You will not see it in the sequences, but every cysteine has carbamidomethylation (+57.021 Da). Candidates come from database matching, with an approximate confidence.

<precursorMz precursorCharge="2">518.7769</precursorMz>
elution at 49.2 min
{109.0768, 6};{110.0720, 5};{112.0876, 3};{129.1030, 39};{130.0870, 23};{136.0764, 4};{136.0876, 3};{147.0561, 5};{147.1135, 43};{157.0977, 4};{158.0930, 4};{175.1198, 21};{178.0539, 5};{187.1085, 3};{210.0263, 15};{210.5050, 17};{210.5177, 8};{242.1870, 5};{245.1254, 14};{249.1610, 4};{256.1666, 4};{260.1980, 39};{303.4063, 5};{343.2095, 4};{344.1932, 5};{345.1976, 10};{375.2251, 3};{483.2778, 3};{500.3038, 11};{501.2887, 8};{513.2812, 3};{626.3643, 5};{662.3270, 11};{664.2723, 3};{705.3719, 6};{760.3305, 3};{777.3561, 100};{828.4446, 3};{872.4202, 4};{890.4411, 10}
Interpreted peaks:
mz,ion
147.1135,y1
260.1980,y2
375.2251,y3
662.3270,b5
777.3561,b6
890.4411,b7
129.1030,y1-H2O
130.0870,y1-NH3
242.1870,y2-H2O
760.3305,b6-NH3
249.1610,a2
112.0876,R-NH3 immonium
136.0764,Y immonium
Best hit: LYRNDDLK (highly likely, 90%)
Modified residues: none | Elemental formula: C45H73N13O15 | Precursor mass error: +4.2 ppm | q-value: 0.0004 | Source protein: NADH dehydrogenase [ubiquinone] 1 alpha subcomplex subunit 12 (ND-B17.2, Q9VQD7) | Position in protein: 30-37 | Protein's organism: Drosophila melanogaster | Order not shown by the fragments: L1-D5

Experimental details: Source organism: Drosophila melanogaster. The proteins underwent trypsin digestion. Peptide fragmentation: HCD.